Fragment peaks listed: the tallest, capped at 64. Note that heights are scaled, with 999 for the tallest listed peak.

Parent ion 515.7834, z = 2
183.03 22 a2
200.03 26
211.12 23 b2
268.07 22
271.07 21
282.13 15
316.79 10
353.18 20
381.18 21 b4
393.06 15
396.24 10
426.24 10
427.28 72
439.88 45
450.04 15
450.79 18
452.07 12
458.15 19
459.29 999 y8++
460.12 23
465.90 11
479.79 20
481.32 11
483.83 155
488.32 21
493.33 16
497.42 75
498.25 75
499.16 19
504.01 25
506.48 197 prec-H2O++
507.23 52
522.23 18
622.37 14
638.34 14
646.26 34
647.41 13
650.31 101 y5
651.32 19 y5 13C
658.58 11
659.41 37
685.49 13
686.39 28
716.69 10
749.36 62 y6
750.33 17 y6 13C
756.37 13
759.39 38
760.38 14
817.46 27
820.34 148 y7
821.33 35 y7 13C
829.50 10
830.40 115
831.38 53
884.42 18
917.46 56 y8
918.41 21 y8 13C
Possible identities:
#1 IPAVQEM[Oxidation]VK, probability 0.99
Calculated monoisotopic mass: 1029.5529 Da
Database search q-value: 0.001
Precursor neutral mass: 1029.552 Da
Order not shown by the fragments: Q5-K9

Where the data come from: Enzyme: trypsin. How were the spectra acquired? On LTQ Orbitrap Velos, using CID. Low-resolution MS/MS; allow 0.5 m/z on fragment masses.